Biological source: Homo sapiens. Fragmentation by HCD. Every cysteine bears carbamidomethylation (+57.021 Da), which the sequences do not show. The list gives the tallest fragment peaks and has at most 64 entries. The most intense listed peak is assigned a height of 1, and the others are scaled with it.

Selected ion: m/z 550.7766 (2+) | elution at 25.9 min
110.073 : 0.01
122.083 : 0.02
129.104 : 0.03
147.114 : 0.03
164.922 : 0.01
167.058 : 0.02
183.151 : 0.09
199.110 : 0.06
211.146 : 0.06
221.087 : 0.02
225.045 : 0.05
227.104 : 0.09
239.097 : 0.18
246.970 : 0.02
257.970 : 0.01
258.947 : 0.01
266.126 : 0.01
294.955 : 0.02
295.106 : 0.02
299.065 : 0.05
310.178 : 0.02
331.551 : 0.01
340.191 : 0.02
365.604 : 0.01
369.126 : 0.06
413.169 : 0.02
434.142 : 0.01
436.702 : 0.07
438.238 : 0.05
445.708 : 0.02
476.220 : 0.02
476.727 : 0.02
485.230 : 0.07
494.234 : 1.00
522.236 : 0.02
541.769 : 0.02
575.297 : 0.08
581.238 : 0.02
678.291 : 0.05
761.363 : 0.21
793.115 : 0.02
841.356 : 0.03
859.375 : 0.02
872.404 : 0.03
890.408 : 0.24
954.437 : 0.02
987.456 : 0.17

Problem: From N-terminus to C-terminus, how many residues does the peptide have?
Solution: It has 9 residues.

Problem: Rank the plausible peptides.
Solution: LPEGEHQYK, probability 99%

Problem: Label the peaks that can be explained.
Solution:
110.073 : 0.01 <Imm-H>
122.083 : 0.02 <unknown>
129.104 : 0.03 <y1-H2O>
147.114 : 0.03 <y1>
164.922 : 0.01 <unknown>
167.058 : 0.02 <unknown>
183.151 : 0.09 <a2>
199.110 : 0.06 <int PE-CO>
211.146 : 0.06 <b2>
221.087 : 0.02 <unknown>
225.045 : 0.05 <unknown>
227.104 : 0.09 <int PE>
239.097 : 0.18 <unknown>
246.970 : 0.02 <unknown>
257.970 : 0.01 <unknown>
258.947 : 0.01 <unknown>
266.126 : 0.01 <int HQ>
294.955 : 0.02 <unknown>
295.106 : 0.02 <unknown>
299.065 : 0.05 <unknown>
310.178 : 0.02 <y2>
331.551 : 0.01 <unknown>
340.191 : 0.02 <b3>
365.604 : 0.01 <unknown>
369.126 : 0.06 <unknown>
413.169 : 0.02 <int PEGE>
434.142 : 0.01 <unknown>
436.702 : 0.07 <y7-H2O++>
438.238 : 0.05 <y3>
445.708 : 0.02 <y7++>
476.220 : 0.02 <unknown>
476.727 : 0.02 <unknown>
485.230 : 0.07 <y8-H2O++>
494.234 : 1.00 <y8++>
522.236 : 0.02 <unknown>
541.769 : 0.02 <prec-H2O++>
575.297 : 0.08 <y4>
581.238 : 0.02 <unknown>
678.291 : 0.05 <int PEGEHQ>
761.363 : 0.21 <y6>
793.115 : 0.02 <unknown>
841.356 : 0.03 <unknown>
859.375 : 0.02 <unknown>
872.404 : 0.03 <y7-H2O>
890.408 : 0.24 <y7>
954.437 : 0.02 <b8>
987.456 : 0.17 <y8>

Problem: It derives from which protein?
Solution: 5'-AMP-activated protein kinase subunit beta-1 (PRKAB1, Q9Y478), residues 118 to 126 (other genes whose proteins hold it: 1).

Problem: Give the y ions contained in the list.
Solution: y1, y2, y3, y4, y6, y7 and y8.

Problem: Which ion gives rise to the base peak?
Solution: At m/z 494.234: y8++, corresponding to the last 8 residues (PEGEHQYK), charge 2+.